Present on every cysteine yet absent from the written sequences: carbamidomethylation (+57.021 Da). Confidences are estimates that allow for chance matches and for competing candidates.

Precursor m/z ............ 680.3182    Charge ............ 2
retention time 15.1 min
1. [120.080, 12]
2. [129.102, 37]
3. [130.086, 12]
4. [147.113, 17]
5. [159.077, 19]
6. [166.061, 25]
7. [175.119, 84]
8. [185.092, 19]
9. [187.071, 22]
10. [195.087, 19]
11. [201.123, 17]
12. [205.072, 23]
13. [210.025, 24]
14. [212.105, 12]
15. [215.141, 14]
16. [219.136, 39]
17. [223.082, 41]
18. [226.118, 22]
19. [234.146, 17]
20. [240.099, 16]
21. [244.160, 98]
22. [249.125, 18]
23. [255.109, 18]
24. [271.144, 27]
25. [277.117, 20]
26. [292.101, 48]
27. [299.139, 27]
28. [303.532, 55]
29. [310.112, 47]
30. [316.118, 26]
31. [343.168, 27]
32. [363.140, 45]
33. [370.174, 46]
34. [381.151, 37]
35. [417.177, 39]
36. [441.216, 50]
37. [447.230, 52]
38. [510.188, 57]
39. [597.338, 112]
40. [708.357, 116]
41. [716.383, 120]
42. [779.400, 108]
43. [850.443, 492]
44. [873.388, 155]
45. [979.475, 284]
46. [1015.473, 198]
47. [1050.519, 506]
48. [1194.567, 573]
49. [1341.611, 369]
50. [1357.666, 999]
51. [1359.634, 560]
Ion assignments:
- y1, 175.12
- y6, 708.36
- y7, 779.40
- y8, 850.44
- y9, 979.48
- y10, 1050.52
- y12, 1194.57
- b1, 166.06
- b2, 223.08
- b3, 310.11
- b4, 381.15
- b5, 510.19
- b2-H2O, 205.07
- b3-H2O, 292.10
- b4-H2O, 363.14
- a2, 195.09
- SA internal, 159.08
Peptide matches:
#1 [Formyl]-HGSAEAAAAVYER | 0.90
PTMs: formylation on the N-terminus
Formula: C57H86N18O21
Calculated monoisotopic mass: 1358.6215 Da
Precursor error: +0.3 ppm
Intensity explained: 43%
Backbone bonds with an ion: 8 of 12
Source protein: Suppressor of forked domain-containing protein (CHLRE_16g670300v5, A0A2K3CUA0)
Position in protein: 100-112
Organism: Chlamydomonas reinhardtii
Neutral mass: 1358.622 Da
Residues whose order the peaks leave open: A8-E12

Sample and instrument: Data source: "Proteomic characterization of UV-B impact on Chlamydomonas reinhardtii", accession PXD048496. The biological source of the sample is Chlamydomonas reinhardtii. Digestion protease: trypsin. Which instrument? Q Exactive HF.